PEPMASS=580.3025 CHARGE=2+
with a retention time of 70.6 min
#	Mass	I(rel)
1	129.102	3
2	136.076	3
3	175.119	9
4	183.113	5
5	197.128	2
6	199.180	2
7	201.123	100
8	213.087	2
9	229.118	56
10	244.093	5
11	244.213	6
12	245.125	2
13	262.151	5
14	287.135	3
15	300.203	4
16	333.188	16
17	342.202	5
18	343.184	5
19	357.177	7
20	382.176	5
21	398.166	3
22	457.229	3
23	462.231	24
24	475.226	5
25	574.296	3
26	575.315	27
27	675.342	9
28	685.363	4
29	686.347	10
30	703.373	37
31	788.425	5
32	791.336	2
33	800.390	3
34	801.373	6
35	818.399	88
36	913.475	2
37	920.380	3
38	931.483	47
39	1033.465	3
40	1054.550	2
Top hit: DLLDQLEASR - 0.99
Modified residues: none
Elemental formula: C48H82N14O19
Precursor error: +2.1 ppm
Share of listed intensity explained: 86%
Cleavages seen: 8 of 9
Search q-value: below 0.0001
From protein: WH2 domain-containing protein (EHI_016130, C4MAN6)
Protein positions: 306-315
Observed mass: 1158.590 Da
Order taken from the database: D1-L2
Fragment annotation: y1 = 175.119, y2 = 262.151, y3 = 333.188, y4 = 462.231, y5 = 575.315, y6 = 703.373, y7 = 818.399, y8 = 931.483, b2 = 229.118, b3 = 342.202, b4 = 457.229, y2-NH3 = 245.125, y6-H2O = 685.363, y6-NH3 = 686.347, y6-H2O++ = 343.184, y7-H2O = 800.390, y7-NH3 = 801.373, y8-H2O = 913.475, a2 = 201.123, int(DQ) = 244.093, int(LDQ) = 357.177

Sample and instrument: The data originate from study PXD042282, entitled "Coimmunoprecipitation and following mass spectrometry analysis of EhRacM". The sample originates from Entamoeba histolytica HM-1:IMSS. Conditions of this sample: strain: HM-1:IMSS; material: trophozoites; genotype: HA-EhRacM overexpression; treatment: DSP crosslinking; medium: BIS medium; extract: anti-HA co-immunoprecipitation eluate. Proteolysis was carried out with trypsin. Which instrument? Orbitrap Fusion Lumos.